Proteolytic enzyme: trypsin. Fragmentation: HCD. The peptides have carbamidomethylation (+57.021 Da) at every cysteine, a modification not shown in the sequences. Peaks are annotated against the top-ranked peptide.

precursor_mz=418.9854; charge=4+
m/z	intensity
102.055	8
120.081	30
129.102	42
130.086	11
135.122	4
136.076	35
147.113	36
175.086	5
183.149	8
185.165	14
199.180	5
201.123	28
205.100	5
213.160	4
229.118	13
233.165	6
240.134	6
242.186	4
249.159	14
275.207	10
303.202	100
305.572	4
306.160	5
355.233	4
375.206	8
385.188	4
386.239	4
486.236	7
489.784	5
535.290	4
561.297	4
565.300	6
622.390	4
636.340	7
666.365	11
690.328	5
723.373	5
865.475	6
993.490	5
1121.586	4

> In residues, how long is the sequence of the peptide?
The peptide has 14 residues.

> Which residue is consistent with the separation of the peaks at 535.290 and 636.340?
Spacing 101.050 -> threonine (T), residue mass 101.048.

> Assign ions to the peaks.
y1 +K (147.113), y2 +K (275.207), y4 +ME (535.290), y5 +T (636.340), y8 +DIE (993.490), y9 +K (1121.586), y9^2 (561.297), y11^2 +PL (666.365), b2 +IV (213.160), y1-18 (129.102), y1-17 (130.086), y3-18 (386.239), a2 (185.165), Imm-E (102.055)

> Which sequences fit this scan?
IVEPLKDIETMEKK
Match confidence: 99%

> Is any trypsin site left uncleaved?
The sequence shows 2: after K6 and K13.

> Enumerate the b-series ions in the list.
b2.